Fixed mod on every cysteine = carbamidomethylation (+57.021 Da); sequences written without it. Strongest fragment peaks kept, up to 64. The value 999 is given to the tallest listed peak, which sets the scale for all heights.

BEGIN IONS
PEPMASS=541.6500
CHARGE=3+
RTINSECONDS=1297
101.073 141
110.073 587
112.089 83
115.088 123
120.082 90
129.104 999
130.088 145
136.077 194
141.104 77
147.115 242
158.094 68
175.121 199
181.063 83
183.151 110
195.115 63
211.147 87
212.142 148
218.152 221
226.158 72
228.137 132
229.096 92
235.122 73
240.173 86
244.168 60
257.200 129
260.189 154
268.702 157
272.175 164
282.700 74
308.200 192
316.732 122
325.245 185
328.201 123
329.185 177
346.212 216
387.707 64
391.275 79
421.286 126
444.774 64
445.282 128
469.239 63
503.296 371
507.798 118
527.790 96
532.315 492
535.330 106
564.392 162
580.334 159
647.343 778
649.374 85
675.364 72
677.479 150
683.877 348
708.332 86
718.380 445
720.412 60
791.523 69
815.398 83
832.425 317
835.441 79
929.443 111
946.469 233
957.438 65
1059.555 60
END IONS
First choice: KKPPLLNNADSVQAK (prob. 99%)
Calculated mass: 1621.9152 Da
From protein: Poly [ADP-ribose] polymerase 1 (PARP1, P09874)
Measured neutral mass: 1621.928 Da
Residues whose order the peaks leave open: none
Annotated peaks: 147.115 [y(1) +K], 218.152 [y(2) +A], 346.212 [y(3) +Q], 445.282 [y(4) +V], 532.315 [y(5) +S], 647.343 [y(6) +D], 718.380 [y(7) +A], 832.425 [y(8) +N], 946.469 [y(9) +N], 1059.555 [y(10) +L], 683.877 [y(13)^2 +PPL], 257.200 [b(2) +KK], 129.104 [b(2)^2], 226.158 [b(4)^2 +PP], 564.392 [b(5) +L], 282.700 [b(5)^2], 677.479 [b(6) +L], 791.523 [b(7) +N], 130.088 [y(1)-NH3], 328.201 [y(3)-H2O], 329.185 [y(3)-NH3], 815.398 [y(8)-NH3], 929.443 [y(9)-NH3], 675.364 [y(13)-NH3^2], 240.173 [b(2)-NH3], 444.774 [b(8)-NH3^2], 183.151 [int. PL-CO], 195.115 [int. PP], 211.147 [int. PL], 228.137 [int. LN], 229.096 [int. NN], 308.200 [int. PPL], 421.286 [int. PPLL], 535.330 [int. PPLLN], 649.374 [int. PPLLNN], 101.073 [imm(Q)]

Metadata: Taxonomy: Homo sapiens. The sample: strain: HEK293; material: cells; fraction: 04. Fragmentation was done with HCD.